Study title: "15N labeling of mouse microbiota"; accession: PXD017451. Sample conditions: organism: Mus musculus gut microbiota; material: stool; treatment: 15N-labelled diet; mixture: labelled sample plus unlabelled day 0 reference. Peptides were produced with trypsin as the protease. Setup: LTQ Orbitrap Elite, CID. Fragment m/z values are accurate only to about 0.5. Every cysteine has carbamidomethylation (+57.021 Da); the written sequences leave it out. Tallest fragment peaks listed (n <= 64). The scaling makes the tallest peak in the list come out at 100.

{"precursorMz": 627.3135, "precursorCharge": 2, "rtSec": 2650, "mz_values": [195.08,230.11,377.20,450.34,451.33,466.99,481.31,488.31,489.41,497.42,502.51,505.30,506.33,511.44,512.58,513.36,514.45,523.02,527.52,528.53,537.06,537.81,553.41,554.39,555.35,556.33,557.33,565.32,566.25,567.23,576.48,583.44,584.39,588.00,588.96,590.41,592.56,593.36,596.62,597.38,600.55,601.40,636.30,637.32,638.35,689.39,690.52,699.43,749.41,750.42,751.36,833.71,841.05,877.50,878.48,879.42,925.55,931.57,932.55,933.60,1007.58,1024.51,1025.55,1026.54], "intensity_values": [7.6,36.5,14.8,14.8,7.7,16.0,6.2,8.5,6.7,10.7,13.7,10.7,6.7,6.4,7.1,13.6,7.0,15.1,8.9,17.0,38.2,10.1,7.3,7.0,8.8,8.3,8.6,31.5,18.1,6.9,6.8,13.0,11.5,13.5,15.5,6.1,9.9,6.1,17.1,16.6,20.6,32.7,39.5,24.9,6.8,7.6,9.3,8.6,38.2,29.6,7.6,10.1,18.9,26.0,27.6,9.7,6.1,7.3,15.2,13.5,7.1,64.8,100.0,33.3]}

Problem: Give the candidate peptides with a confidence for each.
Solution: TQFQLADMATK
Confidence: 99%
Close rivals: none close

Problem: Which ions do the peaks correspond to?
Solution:
1024.51 y9
636.30 y6
749.41 y7
230.11 b2
565.32 y5
877.50 y8
377.20 b3
450.34 y4
505.30 b4
488.31 b4-NH3
689.39 b6
1007.58 y9-NH3
590.41 a5

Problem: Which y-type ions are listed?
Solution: y4, y5, y6, y7, y8 and y9.

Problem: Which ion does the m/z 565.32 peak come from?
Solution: The ion y5 accounts for m/z 565.32: the last 5 residues (DMATK), charge 1+.